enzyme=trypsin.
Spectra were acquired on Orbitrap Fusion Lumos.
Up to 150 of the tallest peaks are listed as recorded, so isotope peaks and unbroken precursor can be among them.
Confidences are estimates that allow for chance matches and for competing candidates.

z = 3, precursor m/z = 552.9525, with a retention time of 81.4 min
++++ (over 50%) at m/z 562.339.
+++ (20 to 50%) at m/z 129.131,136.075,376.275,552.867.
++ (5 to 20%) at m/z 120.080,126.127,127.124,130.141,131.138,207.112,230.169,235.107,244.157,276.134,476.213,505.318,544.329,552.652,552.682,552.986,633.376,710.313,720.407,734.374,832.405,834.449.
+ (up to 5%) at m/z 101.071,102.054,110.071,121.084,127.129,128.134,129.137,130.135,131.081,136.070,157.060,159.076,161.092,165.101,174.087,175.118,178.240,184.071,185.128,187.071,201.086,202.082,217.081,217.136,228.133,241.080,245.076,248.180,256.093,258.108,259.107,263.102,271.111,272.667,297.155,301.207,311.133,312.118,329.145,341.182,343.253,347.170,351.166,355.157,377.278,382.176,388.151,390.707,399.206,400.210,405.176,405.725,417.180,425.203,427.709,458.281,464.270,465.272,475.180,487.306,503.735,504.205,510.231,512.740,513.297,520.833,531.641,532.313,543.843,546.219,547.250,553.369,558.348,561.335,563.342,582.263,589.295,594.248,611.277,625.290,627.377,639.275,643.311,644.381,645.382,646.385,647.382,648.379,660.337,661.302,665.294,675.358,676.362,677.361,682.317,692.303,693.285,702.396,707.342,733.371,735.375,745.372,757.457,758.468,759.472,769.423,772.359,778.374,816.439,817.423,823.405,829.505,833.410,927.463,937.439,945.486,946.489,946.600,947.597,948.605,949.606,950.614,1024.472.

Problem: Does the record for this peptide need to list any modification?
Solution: Yes. To report: a TMT 6/10/11-plex tag on K13.

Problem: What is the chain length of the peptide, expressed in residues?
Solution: The peptide has 13 residues.

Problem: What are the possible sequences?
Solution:
- YAFQEALNSAGEK[TMT6plex] (0.99)

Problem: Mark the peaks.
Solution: 562.339 is y3 | 376.275 is y1 | 129.131 is reporter ion | 136.075 is immonium Y | 120.080 is immonium F | 633.376 is y4 | 207.112 is a2 | 505.318 is y2 | 230.169 is cleaved tag | 720.407 is y5 | 235.107 is b2 | 710.313 is b6 | 131.138 is reporter ion | 127.124 is reporter ion | 276.134 is internal FQ | 130.141 is reporter ion | 476.213 is internal AFQE | 244.157 is y2-H2O 2+ | 834.449 is y6 | 544.329 is y3-H2O | 126.127 is reporter ion | 128.134 is reporter ion | 184.071 is internal NS-H2O | 159.076 is internal SA | 639.275 is b5 | 258.108 is internal QE | 329.145 is internal QEA | 405.176 is internal FQE | 487.306 is y2-H2O | 131.081 is internal SA-CO | 102.054 is immonium E | 816.439 is y6-H2O | 377.278 is y1 isotope | 202.082 is internal NS | 382.176 is b3 | 347.170 is internal AFQ | 510.231 is b4 | 187.071 is internal GE | 101.071 is immonium Q | 937.439 is b8 | 702.396 is y5-H2O | 228.133 is internal LN | 121.084 is immonium F isotope | 817.423 is y6-NH3 | 563.342 is y3 isotope | 174.087 is internal NS-CO | 311.133 is internal QEA-H2O | 692.303 is b6-H2O | 129.137 is reporter ion | 693.285 is b6-NH3 | 201.086 is internal EA | 682.317 is a6 | 1024.472 is b9 | 185.128 is internal AL | 127.129 is reporter ion | 130.135 is reporter ion | 611.277 is a5 | 272.667 is y3-H2O 2+

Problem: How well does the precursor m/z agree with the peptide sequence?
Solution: From the calculated m/z, 552.9525, an error of -0.1 ppm follows.

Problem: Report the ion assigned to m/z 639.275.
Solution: m/z 639.275 is identified as b5, representing the first 5 residues (YAFQE), charge 1+.

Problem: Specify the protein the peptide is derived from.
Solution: Thioredoxin domain-containing protein (A0ABI7Z5B6), residues 5 to 17.